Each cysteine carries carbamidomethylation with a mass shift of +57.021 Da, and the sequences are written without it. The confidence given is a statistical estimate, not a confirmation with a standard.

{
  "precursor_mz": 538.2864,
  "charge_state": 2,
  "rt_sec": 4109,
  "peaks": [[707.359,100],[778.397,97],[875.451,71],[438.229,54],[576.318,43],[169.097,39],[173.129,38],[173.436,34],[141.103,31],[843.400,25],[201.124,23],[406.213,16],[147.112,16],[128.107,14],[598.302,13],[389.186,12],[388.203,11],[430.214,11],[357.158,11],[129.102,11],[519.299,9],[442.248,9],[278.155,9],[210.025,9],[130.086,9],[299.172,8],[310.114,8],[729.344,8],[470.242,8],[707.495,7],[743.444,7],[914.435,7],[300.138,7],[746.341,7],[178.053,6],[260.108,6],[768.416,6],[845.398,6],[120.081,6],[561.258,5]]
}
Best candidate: VTPAMGIQMK
Match probability: 0.99
Monoisotopic mass: 1074.5566 Da
Intensity explained: 80%
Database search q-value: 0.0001
Protein match: Piwi-like protein 1 (Piwil1, Q9JMB7)
Protein positions: 519-528
Taxon: Mus musculus
Precursor neutral mass: 1074.558 Da
Annotated peaks:
  129.102 y1-H2O
  130.086 y1-NH3
  141.103 internal PA-CO
  147.112 y1
  169.097 internal PA
  173.129 a2
  201.124 b2
  260.108 internal QM
  278.155 y2
  299.172 internal GIQ
  300.138 internal PAM
  357.158 internal PAMG
  388.203 y3-H2O
  389.186 y3-NH3
  406.213 y3
  430.214 internal MGIQ
  438.229 y8 2+
  470.242 internal PAMGI
  519.299 y4
  576.318 y5
  598.302 internal PAMGIQ
  707.359 y6
  778.397 y7
  875.451 y8

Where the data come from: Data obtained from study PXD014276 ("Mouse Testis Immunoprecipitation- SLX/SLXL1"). In terms of species, the sample is from Mus musculus. Immunoprecipitation of SLX/SLXL1 from mouse testis lysate followed by mass spectrometry. Testes from wild type, Slx knockout, Slxl1 knockout and double knockout males were compared to identify interacting proteins. Conditions of this sample: material: testis lysate; treatment: SLX/SLXL1 antibody immunoprecipitation. The peptides result from digestion with trypsin. The peptide ions were fragmented by HCD.